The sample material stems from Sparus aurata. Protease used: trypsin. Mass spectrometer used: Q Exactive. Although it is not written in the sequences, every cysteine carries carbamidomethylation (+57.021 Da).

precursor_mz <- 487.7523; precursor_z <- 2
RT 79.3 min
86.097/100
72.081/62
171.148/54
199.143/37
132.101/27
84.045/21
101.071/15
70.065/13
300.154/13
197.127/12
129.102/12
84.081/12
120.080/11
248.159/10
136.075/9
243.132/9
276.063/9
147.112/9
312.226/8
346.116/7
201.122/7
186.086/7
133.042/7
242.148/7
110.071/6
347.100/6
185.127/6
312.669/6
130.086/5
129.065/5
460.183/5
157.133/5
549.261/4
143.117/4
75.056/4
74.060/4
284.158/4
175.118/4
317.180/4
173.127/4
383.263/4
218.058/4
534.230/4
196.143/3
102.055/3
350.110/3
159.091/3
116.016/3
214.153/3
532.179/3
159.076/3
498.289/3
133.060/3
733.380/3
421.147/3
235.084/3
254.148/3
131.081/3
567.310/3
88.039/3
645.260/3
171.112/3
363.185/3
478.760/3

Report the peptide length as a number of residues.
Its length is 9 residues.

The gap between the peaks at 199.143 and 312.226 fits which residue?
The distance between the peaks is 113.083, which fits the residue mass of leucine or isoleucine (L/I), 113.084.

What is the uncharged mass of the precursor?
973.490 Da = 2 × (m/z − 1.00728).

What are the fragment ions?
72.081 = imm(V), 84.045 = imm(Q-NH3), 86.097 = imm(L/I), 88.039 = imm(D), 101.071 = imm(Q), 132.101 = y1, 133.042 = imm(C(cam)), 157.133 = internal-IA-CO, 171.148 = a2, 185.127 = internal-IA, 186.086 = internal-GQ, 199.143 = b2, 218.058 = internal-CG, 242.148 = y2-H2O, 243.132 = y2-NH3, 276.063 = internal-DC, 300.154 = y3-NH3, 312.226 = b3, 317.180 = y3, 346.116 = internal-CGQ, 347.100 = internal-ADC, 383.263 = b4, 460.183 = y4-NH3, 498.289 = b5, 645.260 = y6-H2O

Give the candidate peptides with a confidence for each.
#1 VVIADCGQL [0.99]

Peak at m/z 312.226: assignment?
For m/z 312.226, the assignment is b3: the first 3 residues (VVI), charge 1+.

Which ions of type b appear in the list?
b2, b3, b4 and b5.

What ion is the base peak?
The ion imm(L/I) accounts for m/z 86.097: the immonium ion of leucine or isoleucine.

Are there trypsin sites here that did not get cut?
No.